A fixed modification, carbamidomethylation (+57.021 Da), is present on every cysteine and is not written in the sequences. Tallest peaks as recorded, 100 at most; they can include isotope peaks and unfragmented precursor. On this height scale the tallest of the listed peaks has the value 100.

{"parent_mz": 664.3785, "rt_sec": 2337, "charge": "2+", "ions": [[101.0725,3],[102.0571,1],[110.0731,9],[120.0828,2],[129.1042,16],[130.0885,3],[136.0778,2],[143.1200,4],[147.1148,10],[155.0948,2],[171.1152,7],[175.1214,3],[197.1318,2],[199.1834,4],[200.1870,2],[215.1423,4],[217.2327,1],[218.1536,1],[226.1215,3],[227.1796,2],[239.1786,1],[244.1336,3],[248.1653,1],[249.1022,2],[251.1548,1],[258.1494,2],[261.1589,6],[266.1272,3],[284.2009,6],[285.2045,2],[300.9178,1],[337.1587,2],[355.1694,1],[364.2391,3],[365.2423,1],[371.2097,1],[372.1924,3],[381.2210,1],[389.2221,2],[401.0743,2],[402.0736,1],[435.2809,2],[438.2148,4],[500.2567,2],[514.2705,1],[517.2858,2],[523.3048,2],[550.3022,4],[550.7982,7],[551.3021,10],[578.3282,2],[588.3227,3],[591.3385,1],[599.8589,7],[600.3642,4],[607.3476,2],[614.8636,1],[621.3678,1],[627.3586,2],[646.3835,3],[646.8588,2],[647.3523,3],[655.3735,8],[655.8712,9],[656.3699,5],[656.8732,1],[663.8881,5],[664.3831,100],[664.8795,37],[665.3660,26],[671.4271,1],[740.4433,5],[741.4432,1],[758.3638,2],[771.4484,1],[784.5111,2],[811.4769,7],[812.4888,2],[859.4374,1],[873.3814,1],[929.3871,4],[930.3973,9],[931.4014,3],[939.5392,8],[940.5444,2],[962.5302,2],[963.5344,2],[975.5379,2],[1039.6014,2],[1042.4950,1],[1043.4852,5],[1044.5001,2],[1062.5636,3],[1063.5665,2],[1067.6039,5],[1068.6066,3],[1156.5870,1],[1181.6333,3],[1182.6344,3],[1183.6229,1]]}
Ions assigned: 147.1148: y1 +K; 261.1589: y2 +N; 389.2221: y3 +Q; 517.2858: y4 +Q; 588.3227: y5 +A; 599.8589: y10²⁺; 514.2705: b4; 627.3586: b5 +L; 740.4433: b6 +L; 811.4769: b7 +A; 939.5392: b8 +Q; 1067.6039: b9 +Q; 1181.6333: b10 +N; 129.1042: y1-H2O; 130.0885: y1-NH3; 244.1336: y2-NH3; 371.2097: y3-H2O; 372.1924: y3-NH3; 500.2567: y4-NH3; 591.3385: y10-NH3²⁺; 102.0571: a1; 215.1423: a2; 1039.6014: a9; 655.3735: prec-H2O²⁺; 655.8712: prec-NH3²⁺; 664.3831: prec²⁺; 101.0725: imm(Q); 600.3642: y10²⁺+i; 656.3699: prec-NH3²⁺+i; 656.8732: prec-NH3²⁺+2i; 664.8795: prec²⁺+i; 741.4432: b6+i; 940.5444: b8+i; 1068.6066: b9+i; 1182.6344: b10+i
Sequence: EIRDLLAQQNK, very high
Chemical formula: C56H98N18O19 | Calculated mass: 1326.7256 Da | Source protein: Large-conductance mechanosensitive channel (mscL, A0AAW9K6S6) | Taxon: Carnobacterium maltaromaticum

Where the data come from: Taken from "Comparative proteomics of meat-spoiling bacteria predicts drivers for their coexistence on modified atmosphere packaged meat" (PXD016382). Protease: trypsin. Spectra from Q Exactive HF-X, fragmentation method HCD.